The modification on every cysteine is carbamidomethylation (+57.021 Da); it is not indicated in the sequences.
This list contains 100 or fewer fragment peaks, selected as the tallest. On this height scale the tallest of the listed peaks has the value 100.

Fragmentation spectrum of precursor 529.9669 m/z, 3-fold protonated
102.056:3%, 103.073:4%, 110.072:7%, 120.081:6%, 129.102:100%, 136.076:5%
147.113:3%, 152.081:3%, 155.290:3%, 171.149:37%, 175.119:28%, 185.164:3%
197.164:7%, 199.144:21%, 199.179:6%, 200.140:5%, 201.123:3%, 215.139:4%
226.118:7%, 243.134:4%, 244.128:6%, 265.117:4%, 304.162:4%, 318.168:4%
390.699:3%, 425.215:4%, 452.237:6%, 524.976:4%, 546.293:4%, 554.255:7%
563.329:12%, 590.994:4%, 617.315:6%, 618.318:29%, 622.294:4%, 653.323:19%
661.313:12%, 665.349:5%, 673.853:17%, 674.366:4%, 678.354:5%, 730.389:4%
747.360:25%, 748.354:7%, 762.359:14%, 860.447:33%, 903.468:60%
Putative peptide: KLLSDKPQDFQIR - 0.99
PTMs: none
Molecular formula: C71H118N20O21
Error: +0.5 ppm
Share of listed intensity explained: 26%
Cleavages seen: 7 of 12
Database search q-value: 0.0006
Source protein: Dysferlin (DYSF, O75923)
Protein positions: 211-223
Taxon: Homo sapiens
Neutral mass: 1586.879 Da
Order not fixed by the main ion series: S4-K6, P7-Q8, F10-I12
Fragment assignments:
120.081  imm F
175.119  y1
452.237  y7(2+)
563.329  y4
617.315  y10(2+)
665.349  y11-17(2+)
673.853  y11(2+)
678.354  y5
730.389  y12(2+)
903.468  y7

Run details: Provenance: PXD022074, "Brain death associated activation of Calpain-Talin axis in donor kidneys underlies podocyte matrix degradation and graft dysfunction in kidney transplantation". This one is from Homo sapiens. Experimental condition: run type: fraction series; material: kidney cortex biopsy, pooled; fraction: gel slice 04. Proteolytic enzyme: trypsin. The instrument in this experiment was Q Exactive HF.